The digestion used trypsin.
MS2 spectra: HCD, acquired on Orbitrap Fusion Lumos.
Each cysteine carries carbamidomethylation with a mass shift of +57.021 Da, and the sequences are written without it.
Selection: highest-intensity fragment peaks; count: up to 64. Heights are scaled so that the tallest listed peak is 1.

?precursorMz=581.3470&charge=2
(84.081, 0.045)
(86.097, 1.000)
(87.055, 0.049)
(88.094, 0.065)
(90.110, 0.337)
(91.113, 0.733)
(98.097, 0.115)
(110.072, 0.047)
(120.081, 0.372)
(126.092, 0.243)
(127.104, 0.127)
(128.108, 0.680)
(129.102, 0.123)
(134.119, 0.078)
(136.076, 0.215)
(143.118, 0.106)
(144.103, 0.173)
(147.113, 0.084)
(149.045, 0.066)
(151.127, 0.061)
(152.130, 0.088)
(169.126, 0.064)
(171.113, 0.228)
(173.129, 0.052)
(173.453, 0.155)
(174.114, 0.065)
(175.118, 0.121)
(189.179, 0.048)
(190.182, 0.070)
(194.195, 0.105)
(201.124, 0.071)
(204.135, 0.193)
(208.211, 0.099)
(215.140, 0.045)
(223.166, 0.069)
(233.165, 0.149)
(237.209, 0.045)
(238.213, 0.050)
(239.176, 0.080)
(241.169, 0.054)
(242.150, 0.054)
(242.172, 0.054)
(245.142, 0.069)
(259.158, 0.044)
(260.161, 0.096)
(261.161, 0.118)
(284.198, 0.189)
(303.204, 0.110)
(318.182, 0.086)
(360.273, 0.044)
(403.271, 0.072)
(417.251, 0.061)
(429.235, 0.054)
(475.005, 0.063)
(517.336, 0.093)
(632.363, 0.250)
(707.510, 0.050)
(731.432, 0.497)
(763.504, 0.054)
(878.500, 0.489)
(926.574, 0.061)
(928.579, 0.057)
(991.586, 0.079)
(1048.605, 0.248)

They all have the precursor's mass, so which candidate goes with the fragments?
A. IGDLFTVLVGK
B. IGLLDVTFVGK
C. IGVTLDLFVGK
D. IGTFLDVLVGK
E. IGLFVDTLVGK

Selected: E, IGLFVDTLVGK.

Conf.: firm
Identified fragments: immonium K-NH3 (84.081), immonium L/I (86.097), immonium F (120.081), y1-H2O (129.102), a2 (143.118), y1 (147.113), b2 (171.113), y2 (204.135), internal TL (215.140), internal LF-CO (233.165), internal LF (261.161), b3 (284.198), y3 (303.204), internal GLF (318.182), internal GLFV (417.251), internal VDTL (429.235), y5 (517.336), y6 (632.363), y7 (731.432), y8 (878.500), y9 (991.586), y10 (1048.605)